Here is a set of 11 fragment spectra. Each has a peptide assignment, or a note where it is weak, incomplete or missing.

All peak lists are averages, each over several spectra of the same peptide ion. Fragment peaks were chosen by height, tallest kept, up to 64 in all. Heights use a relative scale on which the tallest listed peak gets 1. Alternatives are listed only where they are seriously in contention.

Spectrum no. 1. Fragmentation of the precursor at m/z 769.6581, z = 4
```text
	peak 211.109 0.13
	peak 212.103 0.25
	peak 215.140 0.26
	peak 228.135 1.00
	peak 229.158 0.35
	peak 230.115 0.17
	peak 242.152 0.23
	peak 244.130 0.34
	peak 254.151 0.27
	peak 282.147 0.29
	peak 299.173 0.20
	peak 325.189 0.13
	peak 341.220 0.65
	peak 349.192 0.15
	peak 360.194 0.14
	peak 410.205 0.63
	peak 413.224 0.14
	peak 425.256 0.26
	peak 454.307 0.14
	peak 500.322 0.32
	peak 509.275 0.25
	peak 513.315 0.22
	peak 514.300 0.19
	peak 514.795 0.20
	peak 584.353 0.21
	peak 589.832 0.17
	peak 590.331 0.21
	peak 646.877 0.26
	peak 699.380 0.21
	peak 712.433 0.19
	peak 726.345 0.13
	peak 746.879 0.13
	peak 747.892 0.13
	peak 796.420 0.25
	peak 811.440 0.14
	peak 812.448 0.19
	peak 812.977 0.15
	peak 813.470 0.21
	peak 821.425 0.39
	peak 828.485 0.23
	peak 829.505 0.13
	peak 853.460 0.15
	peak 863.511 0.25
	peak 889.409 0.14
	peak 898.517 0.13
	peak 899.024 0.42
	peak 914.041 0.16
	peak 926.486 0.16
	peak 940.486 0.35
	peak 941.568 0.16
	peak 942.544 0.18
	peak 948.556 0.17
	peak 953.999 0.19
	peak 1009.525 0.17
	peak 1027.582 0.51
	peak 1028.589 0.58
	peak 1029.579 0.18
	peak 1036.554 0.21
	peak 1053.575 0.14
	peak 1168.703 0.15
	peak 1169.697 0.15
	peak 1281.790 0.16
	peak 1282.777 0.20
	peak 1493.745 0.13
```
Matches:
1) LNLIPSMASIQ(+0.98)TTLVNNEVSKPLFDMAK: good, 85%
PTMs: deamidation on Q11; Explained intensity: 22%; Protein match: Protein YdgA (ydgA, P77804); Residues: 109-136
Identified fragments:
  349.192 y_3+ +MAK
  821.425 y_7+
  1036.554 y_9+ +SK
  746.879 y_13++
  796.420 y_14++ +V
  953.999 y_17++ +TTL
  228.135 b_2+ +LN
  341.220 b_3+ +L
  454.307 b_4+ +I
  1009.525 y_18-H2O++
  211.109 b_2-NH3+

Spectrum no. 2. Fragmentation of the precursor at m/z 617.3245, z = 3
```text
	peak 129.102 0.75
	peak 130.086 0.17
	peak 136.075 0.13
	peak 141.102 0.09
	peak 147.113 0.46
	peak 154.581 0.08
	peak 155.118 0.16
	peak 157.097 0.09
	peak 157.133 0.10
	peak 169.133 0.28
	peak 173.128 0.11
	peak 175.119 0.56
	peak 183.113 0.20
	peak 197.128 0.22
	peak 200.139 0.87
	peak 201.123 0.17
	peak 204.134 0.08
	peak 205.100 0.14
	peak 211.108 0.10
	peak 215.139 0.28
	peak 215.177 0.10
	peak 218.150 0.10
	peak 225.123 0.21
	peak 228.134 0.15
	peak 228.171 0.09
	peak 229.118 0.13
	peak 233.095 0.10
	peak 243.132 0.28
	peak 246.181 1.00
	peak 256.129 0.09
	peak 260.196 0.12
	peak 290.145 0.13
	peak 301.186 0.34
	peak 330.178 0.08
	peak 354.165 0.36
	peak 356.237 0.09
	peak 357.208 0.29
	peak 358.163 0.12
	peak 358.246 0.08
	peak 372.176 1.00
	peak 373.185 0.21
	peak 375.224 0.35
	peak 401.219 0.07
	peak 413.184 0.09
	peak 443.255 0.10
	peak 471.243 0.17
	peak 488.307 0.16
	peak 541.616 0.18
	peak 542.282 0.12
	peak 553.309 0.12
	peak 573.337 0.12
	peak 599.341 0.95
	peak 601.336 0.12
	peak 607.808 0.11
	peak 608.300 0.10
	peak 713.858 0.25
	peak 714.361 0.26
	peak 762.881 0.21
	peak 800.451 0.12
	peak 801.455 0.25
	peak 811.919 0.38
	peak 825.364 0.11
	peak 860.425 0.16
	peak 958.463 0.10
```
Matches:
1) NIPVGSTVHNVEM(+43.01)KPGK: good, 90%
PTMs: carbamylation on M13; Explained intensity: 27%; Protein match: Large ribosomal subunit protein uL2 (rplB, P60422); Residues: 134-150
Identified fragments:
  147.113 y_1+ +K
  204.134 y_2+ +G
  301.186 y_3+ +P
  713.858 y_13++
  811.919 y_15++ +PV
  541.616 y_15+++
  228.134 b_2+ +NI
  129.102 y_1-H2O+
  130.086 y_1-NH3+
  714.361 y_6-H2O+
  211.108 b_2-NH3+
  200.139 a_2+

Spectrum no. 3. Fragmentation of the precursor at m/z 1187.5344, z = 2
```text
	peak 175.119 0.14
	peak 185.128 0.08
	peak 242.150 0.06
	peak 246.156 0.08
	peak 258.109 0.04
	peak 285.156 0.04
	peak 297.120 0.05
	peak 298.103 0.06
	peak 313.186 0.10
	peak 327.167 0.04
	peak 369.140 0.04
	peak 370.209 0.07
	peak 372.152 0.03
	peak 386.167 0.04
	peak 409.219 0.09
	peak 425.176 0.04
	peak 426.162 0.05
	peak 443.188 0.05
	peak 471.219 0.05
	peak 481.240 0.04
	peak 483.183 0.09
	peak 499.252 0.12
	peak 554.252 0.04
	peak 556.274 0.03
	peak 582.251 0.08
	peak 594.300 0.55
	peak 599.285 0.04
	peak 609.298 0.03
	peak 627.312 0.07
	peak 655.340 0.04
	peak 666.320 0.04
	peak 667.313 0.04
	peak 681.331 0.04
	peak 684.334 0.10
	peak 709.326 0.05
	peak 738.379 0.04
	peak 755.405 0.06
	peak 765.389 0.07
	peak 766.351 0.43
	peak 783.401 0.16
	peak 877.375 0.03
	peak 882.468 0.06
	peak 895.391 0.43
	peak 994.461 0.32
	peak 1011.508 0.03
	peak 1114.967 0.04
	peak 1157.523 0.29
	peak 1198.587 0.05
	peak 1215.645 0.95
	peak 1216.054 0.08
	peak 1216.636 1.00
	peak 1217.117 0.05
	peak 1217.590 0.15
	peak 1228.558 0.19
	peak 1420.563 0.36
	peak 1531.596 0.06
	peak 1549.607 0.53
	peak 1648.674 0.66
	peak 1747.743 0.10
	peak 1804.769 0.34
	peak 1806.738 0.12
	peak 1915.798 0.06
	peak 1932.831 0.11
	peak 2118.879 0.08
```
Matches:
1) ALQGEQGVVEC(+31.99)AYVEGDGQYAR: firm, 99%
PTMs: dioxidation on C11; Explained intensity: 41%; Protein match: Malate dehydrogenase (mdh, P61889); Residues: 241-262
Identified fragments:
  175.119 y_1+ +R
  246.156 y_2+ +A
  409.219 y_3+ +Y
  594.300 y_5+ +GQ
  709.326 y_6+ +D
  766.351 y_7+ +G
  895.391 y_8+ +E
  994.461 y_9+ +V
  1157.523 y_10+ +Y
  1228.558 y_11+ +A
  185.128 b_2+ +AL
  313.186 b_3+ +Q
  370.209 b_4+ +G
  499.252 b_5+ +E
  627.312 b_6+ +Q
  684.334 b_7+ +G
  783.401 b_8+ +V
  882.468 b_9+ +V
  1011.508 b_10+ +E
  877.375 y_8-H2O+
  481.240 b_5-H2O+
  609.298 b_6-H2O+
  666.320 b_7-H2O+
  765.389 b_8-H2O+
  755.405 a_8+
  242.150 internal-LQ
  258.109 internal-EQ
  285.156 internal-QGV
  372.152 internal-GEQG
  443.188 internal-QGEQ

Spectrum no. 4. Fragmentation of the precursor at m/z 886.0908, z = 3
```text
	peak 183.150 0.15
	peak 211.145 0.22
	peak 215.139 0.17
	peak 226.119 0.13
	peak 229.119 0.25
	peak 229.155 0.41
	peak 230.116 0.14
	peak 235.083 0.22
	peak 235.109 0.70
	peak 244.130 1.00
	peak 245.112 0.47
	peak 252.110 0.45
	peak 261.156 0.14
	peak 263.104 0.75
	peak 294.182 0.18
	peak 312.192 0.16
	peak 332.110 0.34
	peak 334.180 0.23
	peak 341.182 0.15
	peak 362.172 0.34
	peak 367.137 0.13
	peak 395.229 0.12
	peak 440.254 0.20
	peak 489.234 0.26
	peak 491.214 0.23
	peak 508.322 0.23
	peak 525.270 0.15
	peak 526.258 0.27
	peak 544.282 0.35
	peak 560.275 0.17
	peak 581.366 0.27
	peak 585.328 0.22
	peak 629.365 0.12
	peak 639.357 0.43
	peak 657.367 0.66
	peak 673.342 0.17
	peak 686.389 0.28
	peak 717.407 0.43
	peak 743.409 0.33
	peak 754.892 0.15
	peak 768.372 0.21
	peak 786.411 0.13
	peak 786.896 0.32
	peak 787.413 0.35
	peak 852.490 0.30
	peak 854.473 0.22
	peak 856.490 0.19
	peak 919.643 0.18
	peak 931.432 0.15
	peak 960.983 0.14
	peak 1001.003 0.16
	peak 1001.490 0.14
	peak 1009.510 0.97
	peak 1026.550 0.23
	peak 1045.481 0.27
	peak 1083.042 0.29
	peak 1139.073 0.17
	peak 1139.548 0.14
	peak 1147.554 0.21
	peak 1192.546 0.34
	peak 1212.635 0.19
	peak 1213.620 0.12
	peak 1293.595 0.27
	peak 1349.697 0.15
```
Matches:
1) DFVEFPSQ(+0.98)INEHWATHPQVFAR: fair, 65%
2) DFVEFPSQIN(+0.98)EHWATHPQVFAR: speculative, 25%
The doubt is over which residue is modified.
Protein match: Dipeptidyl carboxypeptidase (dcp, P24171); Residues: 496-517
Identified fragments, taking the likeliest candidate:
  717.407 y_6+
  854.473 y_7+ +H
  1026.550 y_9+ +AT
  1212.635 y_10+ +W
  1349.697 y_11+ +H
  263.104 b_2+ +DF
  362.172 b_3+ +V
  491.214 b_4+ +E
  1001.003 y_17-H2O++
  1001.490 y_17-NH3++
  1139.548 y_19-NH3++
  235.109 a_2+
  334.180 a_3+
  1213.620 y_10+ 13C

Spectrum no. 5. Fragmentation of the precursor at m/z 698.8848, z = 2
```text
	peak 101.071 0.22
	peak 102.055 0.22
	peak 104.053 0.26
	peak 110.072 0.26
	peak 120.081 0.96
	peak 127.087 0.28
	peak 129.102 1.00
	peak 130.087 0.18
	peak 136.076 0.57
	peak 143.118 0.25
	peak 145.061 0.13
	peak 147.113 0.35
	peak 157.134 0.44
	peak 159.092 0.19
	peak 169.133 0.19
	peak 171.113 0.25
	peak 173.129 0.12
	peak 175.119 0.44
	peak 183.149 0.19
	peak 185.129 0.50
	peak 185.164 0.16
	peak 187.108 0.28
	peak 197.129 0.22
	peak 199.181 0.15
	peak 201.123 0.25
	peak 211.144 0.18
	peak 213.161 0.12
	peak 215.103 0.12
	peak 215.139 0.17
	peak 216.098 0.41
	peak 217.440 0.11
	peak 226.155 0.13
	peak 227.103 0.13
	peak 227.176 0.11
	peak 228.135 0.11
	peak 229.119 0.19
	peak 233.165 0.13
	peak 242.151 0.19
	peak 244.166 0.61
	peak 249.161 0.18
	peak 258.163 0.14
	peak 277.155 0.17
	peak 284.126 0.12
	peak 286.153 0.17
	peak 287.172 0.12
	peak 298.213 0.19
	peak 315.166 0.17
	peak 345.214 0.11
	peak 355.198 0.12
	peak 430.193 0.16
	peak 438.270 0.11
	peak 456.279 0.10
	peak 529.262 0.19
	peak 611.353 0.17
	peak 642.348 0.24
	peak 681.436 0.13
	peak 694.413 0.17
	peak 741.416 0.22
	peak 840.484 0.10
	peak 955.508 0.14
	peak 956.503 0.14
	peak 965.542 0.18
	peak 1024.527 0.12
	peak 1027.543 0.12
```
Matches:
1) ALLAAF(+0.98)DFPFRK: good, 90%
PTMs: deamidation on F6; Explained intensity: 26%; Protein match: Large ribosomal subunit protein uL5 (rplE, P62399); Residues: 168-179
Identified fragments:
  147.113 y_1+ +K
  694.413 y_5+
  185.129 b_2+ +AL
  298.213 b_3+ +L
  129.102 y_1-H2O+
  130.087 y_1-NH3+
  157.134 a_2+
  120.081 immonium F

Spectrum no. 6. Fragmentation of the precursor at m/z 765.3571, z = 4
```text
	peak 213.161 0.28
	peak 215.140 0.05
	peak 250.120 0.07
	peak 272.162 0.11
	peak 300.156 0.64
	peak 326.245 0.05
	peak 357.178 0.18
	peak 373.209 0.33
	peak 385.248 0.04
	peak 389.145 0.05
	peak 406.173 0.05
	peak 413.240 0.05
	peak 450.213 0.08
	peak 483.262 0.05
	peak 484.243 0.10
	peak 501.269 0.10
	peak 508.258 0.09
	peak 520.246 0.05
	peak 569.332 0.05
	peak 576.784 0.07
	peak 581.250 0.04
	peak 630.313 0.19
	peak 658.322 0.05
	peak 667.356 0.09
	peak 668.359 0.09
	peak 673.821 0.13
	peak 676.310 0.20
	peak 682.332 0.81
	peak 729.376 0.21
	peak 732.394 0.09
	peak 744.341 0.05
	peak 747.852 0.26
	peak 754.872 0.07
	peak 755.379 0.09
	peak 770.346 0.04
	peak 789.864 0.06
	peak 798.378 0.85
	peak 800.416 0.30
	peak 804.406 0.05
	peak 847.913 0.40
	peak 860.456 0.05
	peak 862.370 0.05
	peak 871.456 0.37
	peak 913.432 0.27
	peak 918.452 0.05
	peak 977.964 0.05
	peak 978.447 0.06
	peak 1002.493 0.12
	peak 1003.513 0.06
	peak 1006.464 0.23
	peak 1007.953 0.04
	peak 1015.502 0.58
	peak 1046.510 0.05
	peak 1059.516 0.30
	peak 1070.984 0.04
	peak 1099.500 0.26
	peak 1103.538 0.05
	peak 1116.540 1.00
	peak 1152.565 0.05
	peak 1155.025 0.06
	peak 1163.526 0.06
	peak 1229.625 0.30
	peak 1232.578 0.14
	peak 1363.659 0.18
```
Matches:
1) LVIENYQ(+0.98)GEGEMVTMPNHPNKPEMGSR: good, 95%
PTMs: deamidation on Q7; Explained intensity: 49%; Protein match: Glutamine--tRNA ligase (glnS, P00962); Residues: 352-378
Identified fragments:
  450.213 y_4+
  676.310 y_6+ +PE
  804.406 y_7+ +K
  1015.502 y_9+ +PN
  508.258 y_9++
  1152.565 y_10+ +H
  576.784 y_10++
  1363.659 y_12+ +PN
  682.332 y_12++
  747.852 y_13++ +M
  798.378 y_14++ +T
  847.913 y_15++ +V
  913.432 y_16++ +M
  1006.464 y_18++ +GE
  1099.500 y_20++ +GE
  213.161 b_2+ +LV
  326.245 b_3+ +I
  569.332 b_5+ +EN
  732.394 b_6+ +Y
  918.452 b_8+ +Q(+0.98)G
  1070.984 b_19++
  673.821 y_12-NH3++
  789.864 y_14-NH3++
  357.178 internal-IEN
  520.246 internal-IENY

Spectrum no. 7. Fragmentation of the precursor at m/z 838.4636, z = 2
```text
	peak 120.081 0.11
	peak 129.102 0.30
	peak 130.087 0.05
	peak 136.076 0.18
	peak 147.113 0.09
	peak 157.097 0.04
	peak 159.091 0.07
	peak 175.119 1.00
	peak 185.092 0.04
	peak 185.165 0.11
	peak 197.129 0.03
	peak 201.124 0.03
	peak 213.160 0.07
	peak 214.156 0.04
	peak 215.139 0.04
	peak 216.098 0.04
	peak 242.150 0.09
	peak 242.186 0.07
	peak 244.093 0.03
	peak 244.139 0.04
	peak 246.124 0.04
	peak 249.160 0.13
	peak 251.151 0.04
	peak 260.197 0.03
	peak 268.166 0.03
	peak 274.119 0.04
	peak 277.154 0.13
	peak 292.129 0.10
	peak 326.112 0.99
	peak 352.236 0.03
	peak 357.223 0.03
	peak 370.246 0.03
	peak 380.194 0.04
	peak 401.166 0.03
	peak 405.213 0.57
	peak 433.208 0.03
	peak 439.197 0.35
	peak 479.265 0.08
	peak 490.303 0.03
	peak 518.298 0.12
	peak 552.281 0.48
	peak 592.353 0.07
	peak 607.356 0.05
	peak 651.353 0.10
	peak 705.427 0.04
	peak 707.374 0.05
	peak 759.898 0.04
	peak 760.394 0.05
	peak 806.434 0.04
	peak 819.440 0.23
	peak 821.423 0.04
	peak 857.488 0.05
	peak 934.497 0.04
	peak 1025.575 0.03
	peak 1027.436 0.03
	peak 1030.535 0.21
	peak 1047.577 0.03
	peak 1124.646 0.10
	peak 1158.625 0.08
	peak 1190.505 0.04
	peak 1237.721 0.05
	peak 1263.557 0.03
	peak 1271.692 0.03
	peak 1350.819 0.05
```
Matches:
1) IYQLKPNPAVLIC(+47.98)R: firm, 99%
PTMs: trioxidation on C13; Explained intensity: 77%; Protein match: Malate synthase A (aceB, P08997); Residues: 153-166
Identified fragments:
  175.119 y_1+ +R
  326.112 y_2+ +C(+47.98)
  439.197 y_3+ +I
  552.281 y_4+ +L
  651.353 y_5+ +V
  819.440 y_7+ +PA
  1030.535 y_9+ +PN
  1158.625 y_10+ +K
  277.154 b_2+ +IY
  405.213 b_3+ +Q
  518.298 b_4+ +L
  857.488 b_7+ +KPN
  1025.575 b_9+ +PA
  1124.646 b_10+ +V
  1237.721 b_11+ +L
  1350.819 b_12+ +I
  249.160 a_2+
  490.303 a_4+
  185.165 internal-VL-CO
  213.160 internal-VL
  214.156 internal-QL-CO
  242.150 internal-QL
  242.186 internal-LK
  268.166 internal-PAV
  292.129 internal-YQ
  370.246 internal-QLK
  380.194 internal-PNPA
  479.265 internal-PNPAV
  592.353 internal-PNPAVL
  136.076 immonium Y

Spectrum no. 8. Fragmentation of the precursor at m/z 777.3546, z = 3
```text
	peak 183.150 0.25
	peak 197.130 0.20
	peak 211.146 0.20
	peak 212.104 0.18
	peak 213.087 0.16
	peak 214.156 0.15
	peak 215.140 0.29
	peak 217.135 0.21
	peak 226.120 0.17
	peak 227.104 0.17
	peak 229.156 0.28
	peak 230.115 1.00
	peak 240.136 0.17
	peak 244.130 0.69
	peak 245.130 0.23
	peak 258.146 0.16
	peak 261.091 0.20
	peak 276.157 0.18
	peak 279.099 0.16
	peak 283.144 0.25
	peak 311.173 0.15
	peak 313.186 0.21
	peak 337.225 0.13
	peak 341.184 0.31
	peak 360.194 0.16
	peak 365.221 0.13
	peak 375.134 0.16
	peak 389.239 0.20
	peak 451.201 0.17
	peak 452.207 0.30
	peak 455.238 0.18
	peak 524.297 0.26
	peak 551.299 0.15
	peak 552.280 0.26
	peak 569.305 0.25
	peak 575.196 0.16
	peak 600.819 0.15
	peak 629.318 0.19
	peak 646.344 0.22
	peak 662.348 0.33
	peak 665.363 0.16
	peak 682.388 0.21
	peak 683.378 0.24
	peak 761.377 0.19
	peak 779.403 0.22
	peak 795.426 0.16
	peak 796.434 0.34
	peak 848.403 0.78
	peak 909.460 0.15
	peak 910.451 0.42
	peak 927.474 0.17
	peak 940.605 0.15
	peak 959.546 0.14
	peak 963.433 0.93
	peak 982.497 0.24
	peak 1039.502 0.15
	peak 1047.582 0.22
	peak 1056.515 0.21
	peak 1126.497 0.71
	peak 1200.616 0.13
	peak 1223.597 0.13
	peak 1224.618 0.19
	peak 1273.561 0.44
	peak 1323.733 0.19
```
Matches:
1) QLAQQLNMEF(+0.98)YDSDQEIEK: firm, 99%
PTMs: deamidation on F10; Explained intensity: 44%; Protein match: Shikimate kinase 1 (aroK, P0A6D7); Residues: 23-41
Identified fragments:
  276.157 y_2+ +EK
  389.239 y_3+ +I
  646.344 y_5+ +QE
  761.377 y_6+ +D
  848.403 y_7+ +S
  963.433 y_8+ +D
  1126.497 y_9+ +Y
  313.186 b_3+ +QLA
  569.305 b_5+ +QQ
  682.388 b_6+ +L
  796.434 b_7+ +N
  927.474 b_8+ +M
  1056.515 b_9+ +E
  258.146 y_2-H2O+
  629.318 y_5-NH3+
  551.299 b_5-H2O+
  552.280 b_5-NH3+
  665.363 b_6-NH3+
  779.403 b_7-NH3+
  909.460 b_8-H2O+
  910.451 b_8-NH3+
  1039.502 b_9-NH3+
  214.156 a_2+
  261.091 internal-ME
  279.099 internal-YD
  375.134 internal-NME

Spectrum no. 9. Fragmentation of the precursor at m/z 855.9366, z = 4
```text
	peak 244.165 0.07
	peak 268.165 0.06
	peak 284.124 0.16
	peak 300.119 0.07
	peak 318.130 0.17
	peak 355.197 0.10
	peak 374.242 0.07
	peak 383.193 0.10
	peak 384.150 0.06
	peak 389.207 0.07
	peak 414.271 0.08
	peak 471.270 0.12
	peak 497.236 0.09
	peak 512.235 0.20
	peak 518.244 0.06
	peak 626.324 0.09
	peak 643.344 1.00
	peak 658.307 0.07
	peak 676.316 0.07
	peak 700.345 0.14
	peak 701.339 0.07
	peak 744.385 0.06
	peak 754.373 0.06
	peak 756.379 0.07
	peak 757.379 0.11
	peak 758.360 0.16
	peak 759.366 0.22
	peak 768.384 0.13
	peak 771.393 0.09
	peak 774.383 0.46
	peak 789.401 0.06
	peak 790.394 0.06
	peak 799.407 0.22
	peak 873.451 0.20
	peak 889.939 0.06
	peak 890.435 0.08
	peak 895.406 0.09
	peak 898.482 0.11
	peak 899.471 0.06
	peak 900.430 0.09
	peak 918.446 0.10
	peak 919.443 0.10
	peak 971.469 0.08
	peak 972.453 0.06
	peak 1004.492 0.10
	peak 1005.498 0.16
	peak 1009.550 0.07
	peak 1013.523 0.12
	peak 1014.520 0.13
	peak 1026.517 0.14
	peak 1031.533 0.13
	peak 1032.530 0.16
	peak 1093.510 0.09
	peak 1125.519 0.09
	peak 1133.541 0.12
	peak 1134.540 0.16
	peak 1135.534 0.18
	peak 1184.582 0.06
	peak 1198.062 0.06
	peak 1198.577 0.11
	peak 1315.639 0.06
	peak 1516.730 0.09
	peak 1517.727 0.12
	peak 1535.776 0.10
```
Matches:
1) PQFYFR(+36.08)TTDVTGTIELPEGVEMVMPGDNIK: tentative, 60%
Identified fragments:
  374.242 y_3+ +NIK
  643.344 y_6+ +PGD
  774.383 y_7+ +M
  873.451 y_8+ +V
  1004.492 y_9+ +M
  1133.541 y_10+ +E
  758.360 y_14++
  626.324 y_6-NH3+
  756.379 y_7-H2O+
  518.244 b_4-H2O+
  284.124 internal-PEG
  300.119 internal-TTD-H2O
  318.130 internal-TTD
  383.193 internal-PEGV
  384.150 internal-PGDN
  497.236 internal-PGDNI
  512.235 internal-PEGVE
  1134.540 y_10+ 13C
  1135.534 y_10+ 13C2

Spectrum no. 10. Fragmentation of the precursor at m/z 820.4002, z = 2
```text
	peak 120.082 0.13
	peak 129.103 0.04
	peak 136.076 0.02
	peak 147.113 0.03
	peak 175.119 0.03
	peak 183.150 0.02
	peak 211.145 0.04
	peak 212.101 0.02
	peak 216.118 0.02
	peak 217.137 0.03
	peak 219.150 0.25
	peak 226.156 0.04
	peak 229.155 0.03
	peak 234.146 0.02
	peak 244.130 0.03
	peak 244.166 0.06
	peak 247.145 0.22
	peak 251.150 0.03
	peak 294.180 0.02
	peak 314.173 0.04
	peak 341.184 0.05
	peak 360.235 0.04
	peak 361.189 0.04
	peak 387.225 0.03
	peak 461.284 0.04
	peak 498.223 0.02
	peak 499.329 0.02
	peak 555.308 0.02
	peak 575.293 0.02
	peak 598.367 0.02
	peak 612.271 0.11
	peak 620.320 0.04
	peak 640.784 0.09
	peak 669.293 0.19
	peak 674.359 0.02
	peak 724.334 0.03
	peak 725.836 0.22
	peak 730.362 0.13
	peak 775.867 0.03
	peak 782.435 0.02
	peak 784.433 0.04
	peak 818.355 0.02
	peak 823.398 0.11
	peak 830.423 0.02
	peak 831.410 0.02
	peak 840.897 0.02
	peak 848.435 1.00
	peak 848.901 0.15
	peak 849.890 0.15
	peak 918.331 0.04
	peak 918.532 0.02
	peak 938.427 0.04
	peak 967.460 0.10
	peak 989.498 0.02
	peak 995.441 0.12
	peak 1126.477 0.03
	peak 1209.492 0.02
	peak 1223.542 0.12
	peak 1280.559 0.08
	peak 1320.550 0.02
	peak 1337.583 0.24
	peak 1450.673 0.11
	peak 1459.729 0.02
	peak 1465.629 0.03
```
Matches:
1) FVIGGPMGDC(+31.99)GLTGRK: good, 90%
PTMs: dioxidation on C10; Explained intensity: 30%; Protein match: S-adenosylmethionine synthase (metK, P0A817); Residues: 231-246
Identified fragments:
  147.113 y_1+ +K
  461.284 y_4+ +TGR
  938.427 y_9+
  1223.542 y_12+ +GPM
  612.271 y_12++
  640.784 y_13++ +G
  247.145 b_2+ +FV
  360.235 b_3+ +I
  1280.559 b_13+
  1337.583 b_14+ +G
  129.103 y_1-H2O+
  219.150 a_2+
  212.101 internal-GGP
  120.082 immonium F

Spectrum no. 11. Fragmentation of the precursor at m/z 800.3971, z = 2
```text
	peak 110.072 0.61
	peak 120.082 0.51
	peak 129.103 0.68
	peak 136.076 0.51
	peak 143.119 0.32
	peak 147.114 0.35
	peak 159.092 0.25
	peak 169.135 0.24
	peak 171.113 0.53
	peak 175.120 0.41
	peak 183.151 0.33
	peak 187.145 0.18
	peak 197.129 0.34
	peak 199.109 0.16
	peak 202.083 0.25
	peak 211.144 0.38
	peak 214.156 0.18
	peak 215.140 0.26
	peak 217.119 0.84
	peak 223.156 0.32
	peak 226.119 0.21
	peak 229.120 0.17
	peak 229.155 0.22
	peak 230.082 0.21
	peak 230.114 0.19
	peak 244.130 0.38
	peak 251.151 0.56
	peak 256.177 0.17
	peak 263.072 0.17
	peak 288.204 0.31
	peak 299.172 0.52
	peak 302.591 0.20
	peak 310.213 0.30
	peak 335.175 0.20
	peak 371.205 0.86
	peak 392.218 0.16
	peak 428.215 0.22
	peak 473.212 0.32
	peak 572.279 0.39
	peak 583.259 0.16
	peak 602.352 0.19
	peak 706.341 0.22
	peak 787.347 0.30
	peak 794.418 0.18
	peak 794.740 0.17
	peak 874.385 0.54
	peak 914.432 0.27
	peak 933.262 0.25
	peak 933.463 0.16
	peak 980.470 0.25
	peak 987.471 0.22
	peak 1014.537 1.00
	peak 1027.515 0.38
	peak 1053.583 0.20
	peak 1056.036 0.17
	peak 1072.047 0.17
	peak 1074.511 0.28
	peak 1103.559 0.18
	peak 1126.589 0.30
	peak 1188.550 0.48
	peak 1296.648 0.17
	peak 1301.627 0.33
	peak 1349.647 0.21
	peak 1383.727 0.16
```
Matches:
1) AVQLNSLSGFC(+119.00)LTK: firm, 99%
PTMs: cysteinylation on C11; Explained intensity: 27%; Protein match: Adenylosuccinate synthetase (purA, P0A7D4); Residues: 319-332
Identified fragments:
  147.114 y_1+ +K
  583.259 y_4+ +C(+119.00)LT
  787.347 y_6+ +GF
  874.385 y_7+ +S
  987.471 y_8+ +L
  1074.511 y_9+ +S
  1188.550 y_10+ +N
  1301.627 y_11+ +L
  171.113 b_2+ +AV
  299.172 b_3+ +Q
  129.103 y_1-H2O+
  706.341 y_12-H2O++
  143.119 a_2+
  120.082 immonium F

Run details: Species: Escherichia coli. Ions fragmented via HCD.